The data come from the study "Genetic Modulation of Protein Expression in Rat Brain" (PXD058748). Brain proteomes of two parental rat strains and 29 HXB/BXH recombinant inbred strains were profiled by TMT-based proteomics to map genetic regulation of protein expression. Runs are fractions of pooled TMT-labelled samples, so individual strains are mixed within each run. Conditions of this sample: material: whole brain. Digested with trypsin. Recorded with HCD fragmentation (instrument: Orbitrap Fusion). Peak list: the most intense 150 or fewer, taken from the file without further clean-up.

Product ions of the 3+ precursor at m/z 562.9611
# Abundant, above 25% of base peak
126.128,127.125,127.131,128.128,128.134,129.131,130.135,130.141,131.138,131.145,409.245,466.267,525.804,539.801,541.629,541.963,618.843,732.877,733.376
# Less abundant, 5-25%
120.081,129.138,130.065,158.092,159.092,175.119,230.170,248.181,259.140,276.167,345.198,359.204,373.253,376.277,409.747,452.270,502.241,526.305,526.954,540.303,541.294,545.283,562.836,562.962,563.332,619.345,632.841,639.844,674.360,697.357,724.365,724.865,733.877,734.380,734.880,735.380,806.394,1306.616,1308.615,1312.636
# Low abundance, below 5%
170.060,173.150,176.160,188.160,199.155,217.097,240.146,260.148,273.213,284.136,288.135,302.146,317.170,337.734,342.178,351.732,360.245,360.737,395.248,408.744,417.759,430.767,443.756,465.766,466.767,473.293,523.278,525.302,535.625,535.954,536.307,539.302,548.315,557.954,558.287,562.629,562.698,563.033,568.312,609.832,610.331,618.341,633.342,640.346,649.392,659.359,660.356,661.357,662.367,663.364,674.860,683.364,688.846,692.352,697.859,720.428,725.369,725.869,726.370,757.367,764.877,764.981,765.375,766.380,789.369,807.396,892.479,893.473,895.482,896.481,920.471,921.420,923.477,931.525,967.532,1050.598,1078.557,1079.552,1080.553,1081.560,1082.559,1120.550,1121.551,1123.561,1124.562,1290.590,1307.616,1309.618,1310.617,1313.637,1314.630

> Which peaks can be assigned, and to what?
* 175.119 = y(1) +R
* 276.167 = y(2) +T
* 345.198 = b(1) +(+229.16)-D
* 351.732 = b(2)²⁺ +K(+229.16)
* 409.245 = b(3)²⁺ +D
* 931.525 = b(4) +N
* 466.267 = b(4)²⁺
* 539.801 = b(5)²⁺ +F
* 632.841 = b(6)²⁺ +W
* 158.092 = y(1)-NH3
* 259.140 = y(2)-NH3
* 359.204 = y(3)-CH4SO
* 545.283 = y(4)-CH4SO
* 692.352 = y(5)-CH4SO
* 806.394 = y(6)-CH4SO
* 921.420 = y(7)-CH4SO
* 697.357 = b(7)-H2O²⁺
* 541.629 = precursor-CH4SO³⁺
* 562.962 = precursor³⁺
* 120.081 = imm. F
* 159.092 = imm. W
* 230.170 = tag ion
* 126.128 = tag reporter
* 127.125 = tag reporter
* 127.131 = tag reporter
* 128.128 = tag reporter
* 128.134 = tag reporter
* 129.131 = tag reporter
* 129.138 = tag reporter
* 130.135 = tag reporter
* 130.141 = tag reporter
* 131.138 = tag reporter
* 131.145 = tag reporter
* 409.747 = b(3)²⁺ isotope
* 466.767 = b(4)²⁺ isotope
* 540.303 = b(5)²⁺ isotope
* 541.963 = precursor-CH4SO³⁺ isotope
* 633.342 = b(6)²⁺ isotope
* 697.859 = b(7)-H2O²⁺ isotope
* 807.396 = y(6)-CH4SO isotope

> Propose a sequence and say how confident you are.
1. (+229.16)-DK(+229.16)DNFWM(+15.99)TR (confident, 99%)